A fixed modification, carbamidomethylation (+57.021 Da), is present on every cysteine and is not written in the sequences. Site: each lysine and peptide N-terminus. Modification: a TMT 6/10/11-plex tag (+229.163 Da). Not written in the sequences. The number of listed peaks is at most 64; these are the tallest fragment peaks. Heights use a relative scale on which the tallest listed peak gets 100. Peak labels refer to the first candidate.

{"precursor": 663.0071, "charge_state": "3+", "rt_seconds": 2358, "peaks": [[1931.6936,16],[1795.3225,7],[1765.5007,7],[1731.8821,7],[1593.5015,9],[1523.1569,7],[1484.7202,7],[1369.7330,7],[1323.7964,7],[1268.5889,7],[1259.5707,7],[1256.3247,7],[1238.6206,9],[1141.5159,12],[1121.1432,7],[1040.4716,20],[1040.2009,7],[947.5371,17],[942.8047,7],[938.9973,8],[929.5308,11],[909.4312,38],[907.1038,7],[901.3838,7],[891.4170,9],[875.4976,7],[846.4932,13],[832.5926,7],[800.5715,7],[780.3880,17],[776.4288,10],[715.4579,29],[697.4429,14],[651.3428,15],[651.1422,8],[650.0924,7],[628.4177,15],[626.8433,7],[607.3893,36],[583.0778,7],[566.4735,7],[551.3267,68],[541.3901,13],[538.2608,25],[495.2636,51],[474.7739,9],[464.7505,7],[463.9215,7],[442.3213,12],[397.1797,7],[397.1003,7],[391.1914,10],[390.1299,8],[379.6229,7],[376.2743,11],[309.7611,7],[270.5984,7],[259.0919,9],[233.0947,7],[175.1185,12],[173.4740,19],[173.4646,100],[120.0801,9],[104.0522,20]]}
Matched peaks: 175.1185 = y1 +R, 391.1914 = y3 +SE, 538.2608 = y4 +F, 651.3428 = y5 +I, 780.3880 = y6 +E, 909.4312 = y7 +E, 1040.4716 = y8 +M, 1141.5159 = y9 +T, 442.3213 = b2 +VL, 541.3901 = b3 +V, 628.4177 = b4 +S, 715.4579 = b5 +S, 846.4932 = b6 +M, 947.5371 = b7 +T, 891.4170 = y7-H2O, 697.4429 = b5-H2O, 929.5308 = b7-H2O, 390.1299 = int. MEE, 104.0522 = Imm-M, 120.0801 = Imm-F
Proposed sequence: VLVSSMTMEEIFSER
Est. probability: 0.99
Lower-ranked matches: -
Molecular formula: C83[13C]4H144N19[15N]O28S2; Calculated monoisotopic mass: 1986.0005 Da; Explained intensity: 36%; Protein match: Band 7 domain-containing protein (CTHT_0019930, G0S372); Residues: 151-165; Measured neutral mass: 1985.999 Da; Order taken from the database: V1-L2, S13-E14

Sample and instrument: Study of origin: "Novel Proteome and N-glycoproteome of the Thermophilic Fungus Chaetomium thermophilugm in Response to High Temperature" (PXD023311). Species sampled: Thermochaetoides thermophila. Recorded for this sample: strain: CGMCC 3.17990; material: mycelium; medium: CCM medium; time: 3 days growth; temperature: 30, 50 and 55 °C mixed in one TMT set; fraction: 4. The sample was digested using trypsin. Instrument used: Q Exactive Plus. Fragmentation used: HCD.